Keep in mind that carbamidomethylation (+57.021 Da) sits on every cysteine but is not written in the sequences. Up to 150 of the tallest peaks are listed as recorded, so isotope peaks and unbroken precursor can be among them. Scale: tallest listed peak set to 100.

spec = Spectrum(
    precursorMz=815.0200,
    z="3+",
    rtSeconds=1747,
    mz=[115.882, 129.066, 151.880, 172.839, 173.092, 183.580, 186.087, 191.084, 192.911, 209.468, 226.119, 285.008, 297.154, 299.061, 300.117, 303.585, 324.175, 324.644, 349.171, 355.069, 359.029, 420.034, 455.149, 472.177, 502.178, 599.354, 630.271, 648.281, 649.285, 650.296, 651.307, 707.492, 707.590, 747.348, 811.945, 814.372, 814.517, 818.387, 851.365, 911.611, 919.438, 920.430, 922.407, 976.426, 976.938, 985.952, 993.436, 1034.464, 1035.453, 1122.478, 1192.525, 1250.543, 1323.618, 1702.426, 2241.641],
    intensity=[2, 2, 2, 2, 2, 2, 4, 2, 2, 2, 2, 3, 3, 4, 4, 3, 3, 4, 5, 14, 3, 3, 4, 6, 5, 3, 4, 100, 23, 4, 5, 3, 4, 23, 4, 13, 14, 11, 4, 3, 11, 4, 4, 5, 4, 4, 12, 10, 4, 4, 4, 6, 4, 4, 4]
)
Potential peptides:
1. GQGDNPGPQAAEQGTDTAVPSDSDK selected as M+1 (prob. 0.90)
Explained intensity: 68%
Observed mass: 2442.038 Da (M+1 peak)
Residues the ladder does not order: G1-Q2, G3-N5, P6-Q9, G14-T15, P20-D22, S23-K25
Fragment annotation: y3 (349.171); y6 (648.281); y6^2 (324.644); y7 (747.348); y8 (818.387); y9 (919.438); y10 (1034.464); y12 (1192.525); y20^2 (985.952); b2 (186.087); b5 (472.177); b9 (851.365); b10 (922.407); b11 (993.436); b12 (1122.478); b13 (1250.543); y6-H2O (630.271); b5-NH3 (455.149); b11-NH3 (976.426); TA internal (173.092); PQ internal (226.119); PQA internal (297.154); PSD internal (300.117); PSDSD internal (502.178); y6 isotope (649.285)

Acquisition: Sample source (organism): Homo sapiens. These are HCD spectra.